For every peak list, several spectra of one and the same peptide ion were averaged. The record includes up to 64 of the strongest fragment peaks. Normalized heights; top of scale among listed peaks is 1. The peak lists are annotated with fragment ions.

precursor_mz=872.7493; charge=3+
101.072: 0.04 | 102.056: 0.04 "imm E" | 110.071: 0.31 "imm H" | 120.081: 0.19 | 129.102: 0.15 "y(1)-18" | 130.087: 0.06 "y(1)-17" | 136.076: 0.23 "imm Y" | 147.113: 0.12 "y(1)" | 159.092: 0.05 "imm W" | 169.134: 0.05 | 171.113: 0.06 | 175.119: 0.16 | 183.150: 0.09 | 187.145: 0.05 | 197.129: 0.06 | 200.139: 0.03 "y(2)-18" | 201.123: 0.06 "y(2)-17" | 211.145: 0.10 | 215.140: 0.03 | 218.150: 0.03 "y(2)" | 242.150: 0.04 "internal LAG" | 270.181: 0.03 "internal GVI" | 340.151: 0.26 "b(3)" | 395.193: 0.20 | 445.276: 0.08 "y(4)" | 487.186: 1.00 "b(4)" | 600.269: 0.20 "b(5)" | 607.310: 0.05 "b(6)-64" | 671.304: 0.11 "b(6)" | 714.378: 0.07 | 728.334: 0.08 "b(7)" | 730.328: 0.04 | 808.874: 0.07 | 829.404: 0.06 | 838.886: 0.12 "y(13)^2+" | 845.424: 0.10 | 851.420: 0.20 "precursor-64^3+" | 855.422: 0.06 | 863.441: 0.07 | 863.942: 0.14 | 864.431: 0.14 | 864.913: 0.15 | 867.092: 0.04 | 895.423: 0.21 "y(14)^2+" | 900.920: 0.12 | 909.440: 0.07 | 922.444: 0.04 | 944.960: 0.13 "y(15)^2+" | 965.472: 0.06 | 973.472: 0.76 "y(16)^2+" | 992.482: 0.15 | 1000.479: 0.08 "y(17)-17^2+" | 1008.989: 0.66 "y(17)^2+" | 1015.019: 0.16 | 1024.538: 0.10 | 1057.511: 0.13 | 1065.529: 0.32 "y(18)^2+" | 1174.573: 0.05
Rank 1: Q[Gln->pyro-Glu]DLM[Oxidation]LAGVIC[Carbamidomethyl]GNRYEEHWNLAK
How sure: fairly confident
Monoisotopic mass: 2615.2261 Da
Explained intensity: 65%
Source protein: Phenylalanine--tRNA ligase beta subunit (pheT, P07395)
Protein positions: 588-609
Order taken from the database: Q1-L3, C10-W18, N19-L20

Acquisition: The sample derives from Escherichia coli. Fragmentation type: HCD.